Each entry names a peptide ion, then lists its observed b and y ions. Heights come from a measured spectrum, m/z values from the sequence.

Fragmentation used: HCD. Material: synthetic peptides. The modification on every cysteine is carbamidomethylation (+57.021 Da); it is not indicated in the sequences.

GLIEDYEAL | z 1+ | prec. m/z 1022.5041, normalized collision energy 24
284.197 70 b3
332.182 20 y3
413.239 100 b4
495.245 80 y4
528.266 200 b5
610.272 50 y5
691.330 519 b6
739.314 120 y6
820.372 799 b7
852.399 70 y7
891.409 999 b8

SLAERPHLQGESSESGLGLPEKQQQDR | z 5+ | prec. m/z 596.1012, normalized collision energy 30
175.119 60 y1
201.123 30 b2
290.146 10 y2
343.509 100 y8+++
381.204 10 y9+++
401.712 70 y6++
418.204 20 y3
452.754 10 b8++
466.233 40 y7++
514.760 999 y8++
516.783 60 b9++
545.294 60 b10++
546.263 50 y4
557.304 40 b5
571.302 70 y9++
599.812 420 y10++
609.815 100 b11++
653.331 100 b12++
656.354 70 y11++
674.322 100 y5
684.865 90 y12++
696.847 70 b13++
728.381 90 y13++
761.368 120 b14++
791.416 40 b7
802.417 80 y6
804.884 60 b15++
833.395 220 b16++
889.937 20 b17++
904.500 40 b8
918.448 90 b18++
931.459 40 y7
1028.512 100 y8
1032.558 30 b9

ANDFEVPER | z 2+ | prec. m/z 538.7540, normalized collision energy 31
175.119 190 y1
186.087 360 b2
301.114 460 b3
304.162 20 y2
401.214 999 y3
448.183 30 b4
500.283 729 y4
577.225 40 b5
629.325 979 y5
776.394 589 y6
891.421 739 y7
1005.464 20 y8

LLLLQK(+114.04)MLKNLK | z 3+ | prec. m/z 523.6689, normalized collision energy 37
147.113 300 y1
227.175 999 b2
260.197 190 y2
340.259 110 b3
373.733 10 y6++
374.240 350 y3
494.802 170 y7++
502.335 340 y4
558.832 300 y8++
598.383 40 b9++
615.374 769 y9++
671.916 719 y10++
728.458 280 y11++
746.459 460 y6
988.597 460 y7
1116.656 210 y8
1229.740 80 y9

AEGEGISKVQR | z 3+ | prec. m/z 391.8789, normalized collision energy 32
175.119 190 y1
201.087 140 b2
265.674 20 y4++
303.178 130 y2
309.190 100 y5++
365.732 30 y6++
394.243 200 y7++
402.246 300 y3
458.764 30 y8++
487.275 210 y9++
530.341 200 y4
551.796 20 y10++
617.373 999 y5
730.457 90 y6
787.478 330 y7

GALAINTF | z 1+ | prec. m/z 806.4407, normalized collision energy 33
166.086 30 y1
242.150 609 b3
267.134 90 y2
313.187 999 b4
381.177 40 y3
426.271 100 b5
641.362 20 b7

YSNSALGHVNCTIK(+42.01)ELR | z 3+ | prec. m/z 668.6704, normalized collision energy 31
175.119 350 y1
251.103 589 b2
288.203 380 y2
417.246 100 y3
587.351 500 y4
656.346 509 y10++
684.856 400 y11++
700.435 320 y5
741.398 230 y12++
776.917 370 y13++
801.483 280 y6
820.433 400 y14++
877.454 569 y15++
920.970 769 y16++
961.514 350 y7
1075.556 999 y8
1174.625 709 y9
1311.684 100 y10
1368.705 280 y11

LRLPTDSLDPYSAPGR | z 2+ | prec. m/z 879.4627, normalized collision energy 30
175.119 20 y1
270.192 40 b2
329.193 40 y3
383.277 30 b3
688.328 20 y13++
696.404 320 b6
744.870 20 y14++
747.378 999 y7
1011.547 769 b9
1062.521 200 y10
1375.649 40 y13
1429.732 30 b13
1488.733 20 y14

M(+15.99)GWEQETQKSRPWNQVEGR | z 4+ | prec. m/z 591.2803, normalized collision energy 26
205.064 148 b2
232.140 111 y2
361.183 148 y3
391.143 185 b3
460.251 74 y4
529.278 148 y13+++
572.292 148 y14+++
614.813 185 y10++
614.978 370 y15+++
657.993 999 y16+++
678.860 148 y11++
720.019 666 y17+++
739.026 703 y18+++
742.889 111 y12++
793.413 74 y13++
857.935 37 y14++

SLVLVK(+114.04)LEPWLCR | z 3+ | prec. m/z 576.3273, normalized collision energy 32
175.119 40 y1
201.123 430 b2
300.192 230 b3
335.150 90 y2
366.187 270 y5++
413.276 90 b4
448.234 170 y3
512.344 40 b5
608.319 170 y8++
634.313 150 y4
657.853 150 y9++
714.395 40 y10++
731.366 999 y5
754.482 20 b6
763.929 50 y11++
860.408 280 y6
973.492 330 y7
996.609 10 b8
1215.630 90 y8
1314.699 20 y9

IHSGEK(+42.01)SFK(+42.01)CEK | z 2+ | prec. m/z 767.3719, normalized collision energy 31
147.113 60 y1
251.150 819 b2
276.155 40 y2
338.182 160 b3
436.186 220 y3
524.246 30 b5
606.292 180 y4
642.300 10 y10++
694.352 50 b6
710.830 679 y11++
753.360 100 y5
781.384 20 b7
840.392 190 y6
928.452 20 b8
1010.498 150 y7
1098.558 60 b9
1139.540 50 y8
1196.562 320 y9
1258.589 20 b10
1283.594 999 y10
1387.631 10 b11

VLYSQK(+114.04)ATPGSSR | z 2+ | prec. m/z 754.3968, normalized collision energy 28
175.119 30 y1
213.160 230 b2
262.151 40 y2
349.183 30 y3
376.223 80 b3
406.204 40 y4
459.244 40 y8++
463.255 40 b4
503.257 999 y5
523.273 70 y9++
566.789 260 y10++
591.314 80 b5
604.305 380 y6
648.321 569 y11++
675.342 490 y7
704.863 110 y12++
833.452 130 b6
904.489 110 b7
917.480 290 y8
1005.536 270 b8
1045.538 120 y9
1102.589 10 b9
1132.571 330 y10
1246.643 10 b11
1295.634 180 y11
1333.675 10 b12

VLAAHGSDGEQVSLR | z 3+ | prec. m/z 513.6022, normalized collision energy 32
175.119 290 y1
213.160 380 b2
284.197 40 b3
288.203 70 y2
375.235 889 y3
469.222 70 b10++
474.303 849 y4
492.293 100 b5
549.314 30 b6
592.786 999 y11++
602.362 539 y5
628.305 220 y12++
636.346 80 b7
663.823 929 y13++
720.365 749 y14++
731.405 80 y6
751.373 70 b8
788.426 410 y7
808.395 170 b9
903.453 220 y8
937.437 240 b10
990.485 260 y9
1047.506 899 y10
1065.496 150 b11
1184.565 30 y11

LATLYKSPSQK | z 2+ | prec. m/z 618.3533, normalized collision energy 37
147.113 260 y1
185.128 719 b2
275.171 140 y2
286.176 569 b3
362.203 190 y3
399.260 40 b4
419.227 80 y7++
459.256 999 y4
475.769 60 y8++
526.293 90 y9++
546.288 819 y5
561.811 60 y10++
562.324 60 b5
674.383 480 y6
777.451 80 b7
837.446 729 y7
950.531 180 y8
961.535 20 b9
1051.578 150 y9
1122.615 50 y10